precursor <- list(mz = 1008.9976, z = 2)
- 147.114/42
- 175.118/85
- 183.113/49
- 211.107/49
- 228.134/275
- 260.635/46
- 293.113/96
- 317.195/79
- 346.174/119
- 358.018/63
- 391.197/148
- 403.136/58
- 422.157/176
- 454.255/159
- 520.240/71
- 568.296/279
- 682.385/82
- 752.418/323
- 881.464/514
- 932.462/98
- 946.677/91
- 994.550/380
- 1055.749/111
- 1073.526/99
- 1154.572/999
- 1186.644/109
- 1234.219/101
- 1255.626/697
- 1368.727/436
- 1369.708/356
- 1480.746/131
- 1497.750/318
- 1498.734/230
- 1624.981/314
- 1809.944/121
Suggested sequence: LNYEELTC(cam)LEAINHAAR (0.99)
Elemental formula: C86H137N25O29S
Calculated mass: 2015.9735 Da
Share of listed intensity explained: 71%
From protein: Proteasome subunit alpha type (PRE10, A0A1D8PQW1)
Location: 181-197
Taxon: Candida albicans
Observed mass: 2015.981 Da
Residues the ladder does not order: L1-N2, A11-I12
Identified fragments: y1 = 175.12 | b2-17 = 211.11 | b2 = 228.13 | int(YE) = 293.11 | y3 = 317.20 | b3 = 391.20 | int(YEE) = 422.16 | y4 = 454.26 | b4 = 520.24 | y5 = 568.30 | y7 = 752.42 | y8 = 881.46 | y9 = 994.55 | y10 = 1154.57 | y11 = 1255.63 | y12 = 1368.73 | y13-17 = 1480.75 | y13 = 1497.75

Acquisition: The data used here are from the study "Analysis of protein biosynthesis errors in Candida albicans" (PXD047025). The sample was prepared from Candida albicans. Sample details: strain: T0; genotype: wild type; material: cells; medium: YPD; time: exponential phase (OD 1.0-1.5). The protease used was trypsin. Instrument for these spectra: Q Exactive.